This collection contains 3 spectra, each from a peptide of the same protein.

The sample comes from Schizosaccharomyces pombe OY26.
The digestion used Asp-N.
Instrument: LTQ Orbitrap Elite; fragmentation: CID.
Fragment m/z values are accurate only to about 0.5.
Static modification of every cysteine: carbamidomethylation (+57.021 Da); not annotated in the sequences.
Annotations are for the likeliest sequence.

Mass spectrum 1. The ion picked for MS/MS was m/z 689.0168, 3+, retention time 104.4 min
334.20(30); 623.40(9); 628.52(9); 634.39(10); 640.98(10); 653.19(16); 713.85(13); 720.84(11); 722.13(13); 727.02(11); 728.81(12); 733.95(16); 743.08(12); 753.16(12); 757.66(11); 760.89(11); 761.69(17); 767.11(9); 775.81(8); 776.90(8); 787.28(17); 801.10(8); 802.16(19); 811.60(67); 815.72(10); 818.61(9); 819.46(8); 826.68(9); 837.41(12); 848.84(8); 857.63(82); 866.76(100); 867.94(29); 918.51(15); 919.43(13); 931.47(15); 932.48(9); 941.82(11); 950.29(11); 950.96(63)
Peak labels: 334.20 = y3 +PAF, 623.40 = y11 2+, 760.89 = y14 2+ +GAF, 811.60 = y15 2+ +T, 918.51 = y17 2+ +TI, 866.76 = b16 2+, 950.96 = b18 2+ +PA, 857.63 = b16-H2O 2+
What it could be: {"DNTITGAFVIKGHDYVPAF": "secure"}

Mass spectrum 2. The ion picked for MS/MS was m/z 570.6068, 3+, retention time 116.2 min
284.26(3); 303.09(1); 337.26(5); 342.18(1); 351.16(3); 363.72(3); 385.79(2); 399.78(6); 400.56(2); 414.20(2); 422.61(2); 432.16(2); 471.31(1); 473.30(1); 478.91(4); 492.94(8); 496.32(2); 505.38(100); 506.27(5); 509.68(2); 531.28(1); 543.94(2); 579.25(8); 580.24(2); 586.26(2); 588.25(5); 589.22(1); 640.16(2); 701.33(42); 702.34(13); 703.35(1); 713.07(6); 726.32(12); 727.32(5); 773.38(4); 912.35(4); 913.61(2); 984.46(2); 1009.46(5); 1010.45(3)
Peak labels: 303.09 = y2 +HF, 432.16 = y3 +E, 579.25 = y4 +F, 726.32 = y5 +F, 363.72 = y5 2+, 912.35 = y6 +W, 1009.46 = y7 +P, 505.38 = y7 2+, 588.25 = b6, 701.33 = b7 +L, 351.16 = b7 2+, 399.78 = b8 2+ +P, 984.46 = b9 +W, 496.32 = y7-H2O 2+, 580.24 = y4 isotope, 589.22 = b6 isotope, 702.34 = b7 isotope, 727.32 = y5 isotope, 1010.45 = y7 isotope
What it could be: {"DTRSGALPWFFEHF": "secure"}

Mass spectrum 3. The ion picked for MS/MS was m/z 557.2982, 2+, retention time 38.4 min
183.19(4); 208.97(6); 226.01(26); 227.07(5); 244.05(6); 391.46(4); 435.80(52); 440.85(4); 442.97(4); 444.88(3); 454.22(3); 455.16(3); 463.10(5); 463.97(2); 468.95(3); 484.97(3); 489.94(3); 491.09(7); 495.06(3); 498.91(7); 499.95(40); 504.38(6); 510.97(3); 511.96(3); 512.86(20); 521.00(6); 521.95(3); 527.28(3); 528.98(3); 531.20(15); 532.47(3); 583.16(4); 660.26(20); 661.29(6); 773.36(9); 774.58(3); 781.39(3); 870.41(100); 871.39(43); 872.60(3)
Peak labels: 531.20 = y5, 660.26 = y6 +E, 773.36 = y7 +I, 870.41 = y8 +P, 435.80 = y8 2+, 499.95 = y9 2+ +K, 244.05 = b2 +DK, 454.22 = b4 +PI, 583.16 = b5 +E, 512.86 = b9 2+, 226.01 = b2-H2O, 661.29 = y6 isotope, 871.39 = y8 isotope
What it could be: {"DKPIEGREVA": "secure"}

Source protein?
Elongation factor 1-gamma (tef3, P40921).

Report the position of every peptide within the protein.
DTRSGALPWFFEHF (276-289), DNTITGAFVIKGHDYVPAF (344-362), DKPIEGREVA (394-403).

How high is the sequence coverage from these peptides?
Residue count: 43 covered of 409 total (11%).